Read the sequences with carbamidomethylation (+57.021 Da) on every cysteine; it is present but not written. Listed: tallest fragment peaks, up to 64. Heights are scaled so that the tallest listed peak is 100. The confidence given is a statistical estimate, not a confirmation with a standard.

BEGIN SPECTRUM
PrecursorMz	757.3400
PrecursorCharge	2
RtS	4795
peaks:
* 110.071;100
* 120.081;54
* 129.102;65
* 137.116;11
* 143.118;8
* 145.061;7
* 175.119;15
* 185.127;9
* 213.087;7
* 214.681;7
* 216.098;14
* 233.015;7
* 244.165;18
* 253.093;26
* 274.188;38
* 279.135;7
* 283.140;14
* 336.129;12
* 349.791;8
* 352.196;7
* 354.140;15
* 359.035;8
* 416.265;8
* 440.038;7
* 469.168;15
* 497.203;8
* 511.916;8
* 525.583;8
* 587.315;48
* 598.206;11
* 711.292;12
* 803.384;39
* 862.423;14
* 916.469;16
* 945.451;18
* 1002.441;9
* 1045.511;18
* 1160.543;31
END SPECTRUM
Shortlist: {"DTHDQ[Deamidated]LSEPSEVR": 0.99}
Mods: deamidation on Q5
Chemical formula: C61H96N18O27
Calculated monoisotopic mass: 1512.6692 Da
Precursor mass error: -2.5 ppm
Matched intensity: 54%
Backbone bonds with an ion: 7 of 12
Protein match: Plectin (PLEC, Q15149)
Protein positions: 3969-3981
Organism: Homo sapiens
Neutral mass: 1512.665 Da
Peaks accounted for:
110.071 → Imm-H
175.119 → y1
253.093 → internal HD
274.188 → y2
336.129 → b3-H2O
354.140 → b3
469.168 → b4
587.315 → y5
598.206 → b5
711.292 → b6
803.384 → y7
916.469 → y8
1045.511 → y9
1160.543 → y10

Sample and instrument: Biological source: Homo sapiens. The sample: method: SILAC spike-in standard, Q Exactive LC-MS/MS. Digestion of the proteins employed trypsin. MS/MS fragmentation: HCD.